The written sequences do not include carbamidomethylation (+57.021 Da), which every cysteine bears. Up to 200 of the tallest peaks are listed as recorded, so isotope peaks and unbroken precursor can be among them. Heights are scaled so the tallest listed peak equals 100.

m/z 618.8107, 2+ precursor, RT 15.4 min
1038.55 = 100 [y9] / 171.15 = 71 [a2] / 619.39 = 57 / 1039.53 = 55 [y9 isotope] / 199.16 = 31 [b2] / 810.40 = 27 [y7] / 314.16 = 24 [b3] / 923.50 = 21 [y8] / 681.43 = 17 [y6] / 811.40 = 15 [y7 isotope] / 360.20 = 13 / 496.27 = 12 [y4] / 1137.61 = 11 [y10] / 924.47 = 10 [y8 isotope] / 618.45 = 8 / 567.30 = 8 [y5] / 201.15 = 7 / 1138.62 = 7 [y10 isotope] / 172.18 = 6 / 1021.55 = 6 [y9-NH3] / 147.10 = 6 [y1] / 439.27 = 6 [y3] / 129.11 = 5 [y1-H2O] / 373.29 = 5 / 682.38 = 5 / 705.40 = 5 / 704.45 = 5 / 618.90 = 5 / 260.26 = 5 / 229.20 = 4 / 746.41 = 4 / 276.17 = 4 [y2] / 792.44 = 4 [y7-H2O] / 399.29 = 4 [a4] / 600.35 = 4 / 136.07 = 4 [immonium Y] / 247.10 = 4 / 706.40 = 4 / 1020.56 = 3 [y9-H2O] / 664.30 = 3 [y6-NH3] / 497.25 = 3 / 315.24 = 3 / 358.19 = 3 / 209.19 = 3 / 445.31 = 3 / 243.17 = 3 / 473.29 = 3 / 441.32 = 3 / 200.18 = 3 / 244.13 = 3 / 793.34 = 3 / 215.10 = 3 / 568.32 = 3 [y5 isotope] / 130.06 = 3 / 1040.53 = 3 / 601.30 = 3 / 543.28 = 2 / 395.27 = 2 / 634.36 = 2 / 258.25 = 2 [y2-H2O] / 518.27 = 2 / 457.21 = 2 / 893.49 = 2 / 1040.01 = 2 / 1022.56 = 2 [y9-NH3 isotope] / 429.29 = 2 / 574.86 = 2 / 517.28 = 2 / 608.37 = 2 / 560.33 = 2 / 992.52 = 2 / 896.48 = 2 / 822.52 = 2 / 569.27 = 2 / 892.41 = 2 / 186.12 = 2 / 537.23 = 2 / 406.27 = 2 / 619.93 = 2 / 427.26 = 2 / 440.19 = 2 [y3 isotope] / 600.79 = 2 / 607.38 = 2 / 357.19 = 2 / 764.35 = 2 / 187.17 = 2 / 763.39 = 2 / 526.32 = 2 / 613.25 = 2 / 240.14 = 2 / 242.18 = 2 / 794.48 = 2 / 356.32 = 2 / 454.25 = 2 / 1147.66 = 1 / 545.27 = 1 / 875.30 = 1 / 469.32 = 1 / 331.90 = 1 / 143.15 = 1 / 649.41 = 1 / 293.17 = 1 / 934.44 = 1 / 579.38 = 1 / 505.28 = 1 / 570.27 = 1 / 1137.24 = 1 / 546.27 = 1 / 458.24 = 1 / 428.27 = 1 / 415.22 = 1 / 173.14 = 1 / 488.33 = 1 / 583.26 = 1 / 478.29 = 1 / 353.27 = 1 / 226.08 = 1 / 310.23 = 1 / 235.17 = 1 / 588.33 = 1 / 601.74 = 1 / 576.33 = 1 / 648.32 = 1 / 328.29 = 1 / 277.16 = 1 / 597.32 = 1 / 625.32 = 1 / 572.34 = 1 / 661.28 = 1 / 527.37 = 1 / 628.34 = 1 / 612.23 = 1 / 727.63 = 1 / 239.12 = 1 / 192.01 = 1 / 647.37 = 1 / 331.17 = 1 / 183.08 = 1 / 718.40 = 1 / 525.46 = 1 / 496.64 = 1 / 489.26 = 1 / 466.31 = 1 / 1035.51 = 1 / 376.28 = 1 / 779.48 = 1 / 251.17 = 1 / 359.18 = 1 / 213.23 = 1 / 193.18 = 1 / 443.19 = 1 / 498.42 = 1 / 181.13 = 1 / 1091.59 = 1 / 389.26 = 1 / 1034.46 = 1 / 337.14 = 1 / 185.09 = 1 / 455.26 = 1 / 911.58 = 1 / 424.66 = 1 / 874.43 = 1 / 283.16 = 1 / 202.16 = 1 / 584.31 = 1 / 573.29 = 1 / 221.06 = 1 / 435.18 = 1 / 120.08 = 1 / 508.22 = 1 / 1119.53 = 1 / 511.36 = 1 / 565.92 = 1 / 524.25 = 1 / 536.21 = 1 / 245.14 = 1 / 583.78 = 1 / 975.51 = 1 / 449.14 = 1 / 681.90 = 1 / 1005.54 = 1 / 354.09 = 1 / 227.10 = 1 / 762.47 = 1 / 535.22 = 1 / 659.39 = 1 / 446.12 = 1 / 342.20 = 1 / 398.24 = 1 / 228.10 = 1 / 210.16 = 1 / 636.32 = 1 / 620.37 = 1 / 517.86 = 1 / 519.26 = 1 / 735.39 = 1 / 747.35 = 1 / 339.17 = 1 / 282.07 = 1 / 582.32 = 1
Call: VVDLENAGYEK (high)
Modifications: none
Backbone bonds with an ion: 10 of 10
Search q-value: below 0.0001
From protein: Large ribosomal subunit protein uL15 (rpl15, A9A598)
Protein's organism: Nitrosopumilus maritimus
Measured neutral mass: 1235.607 Da
Stretches of unproven order: none

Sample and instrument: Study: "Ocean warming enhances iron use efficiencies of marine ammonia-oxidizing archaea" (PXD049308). Organism: Nitrosopumilus maritimus SCM1. Conditions of this sample: strain: SCM1; material: whole cells; medium: trace metal clean medium with 1 mM ammonia. The digesting enzyme was trypsin. The data come from Orbitrap Fusion. MS2 resolution: low (0.5 m/z tolerance).